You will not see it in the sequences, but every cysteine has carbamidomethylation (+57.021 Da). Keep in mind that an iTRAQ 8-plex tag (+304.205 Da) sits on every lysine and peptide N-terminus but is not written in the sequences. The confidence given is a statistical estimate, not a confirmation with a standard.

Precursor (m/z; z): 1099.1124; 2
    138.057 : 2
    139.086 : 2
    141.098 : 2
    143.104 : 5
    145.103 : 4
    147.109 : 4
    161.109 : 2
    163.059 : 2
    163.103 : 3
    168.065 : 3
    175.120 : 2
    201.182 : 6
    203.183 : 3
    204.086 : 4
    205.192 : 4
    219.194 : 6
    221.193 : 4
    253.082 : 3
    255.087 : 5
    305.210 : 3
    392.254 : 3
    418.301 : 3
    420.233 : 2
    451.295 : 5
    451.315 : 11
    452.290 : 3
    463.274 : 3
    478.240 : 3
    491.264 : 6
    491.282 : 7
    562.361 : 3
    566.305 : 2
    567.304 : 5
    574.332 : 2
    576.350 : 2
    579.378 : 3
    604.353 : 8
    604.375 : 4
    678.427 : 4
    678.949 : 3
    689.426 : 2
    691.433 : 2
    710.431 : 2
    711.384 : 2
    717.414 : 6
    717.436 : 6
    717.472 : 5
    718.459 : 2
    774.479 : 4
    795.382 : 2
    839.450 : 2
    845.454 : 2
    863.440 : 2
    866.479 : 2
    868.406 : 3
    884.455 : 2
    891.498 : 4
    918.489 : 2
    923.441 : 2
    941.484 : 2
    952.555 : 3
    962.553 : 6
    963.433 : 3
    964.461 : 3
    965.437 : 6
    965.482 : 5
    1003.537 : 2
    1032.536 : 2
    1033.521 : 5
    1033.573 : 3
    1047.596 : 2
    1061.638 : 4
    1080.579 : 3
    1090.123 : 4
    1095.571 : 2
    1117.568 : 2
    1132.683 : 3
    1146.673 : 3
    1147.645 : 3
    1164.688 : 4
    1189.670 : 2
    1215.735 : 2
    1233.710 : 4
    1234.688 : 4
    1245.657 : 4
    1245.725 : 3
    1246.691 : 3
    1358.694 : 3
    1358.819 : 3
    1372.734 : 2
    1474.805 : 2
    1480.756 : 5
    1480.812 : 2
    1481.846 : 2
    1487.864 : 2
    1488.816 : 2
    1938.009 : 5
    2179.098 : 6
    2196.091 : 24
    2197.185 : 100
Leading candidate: GELIGGSDIVLEMQK
Match confidence: fairly confident, 90%
Modified residues: only the fixed ones
Theoretical neutral mass: 2196.2285 Da
Matched intensity: 15%
Peak identities: 451.315 (y(1)), 463.274 (a(2)), 491.282 (b(2)), 562.361 (y(2)-NH3), 574.332 (y(7)-NH3++), 579.378 (y(2)), 604.353 (b(3)), 710.431 (y(3)), 717.436 (b(4)), 774.479 (b(5)), 839.450 (y(4)), 952.555 (y(5)), 1090.123 (prec-H2O++), 1146.673 (y(7)-H2O), 1164.688 (y(7)), 1480.812 (y(11))

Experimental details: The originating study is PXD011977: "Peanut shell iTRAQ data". The sample under study is from Arachis hypogaea. Recorded for this sample: run type: fraction series; material: shell; extract: high-pH reversed-phase peptide fraction; itraq channels: mixed treatment conditions. The digest was prepared with trypsin. Mass spectrometer used: TripleTOF 5600.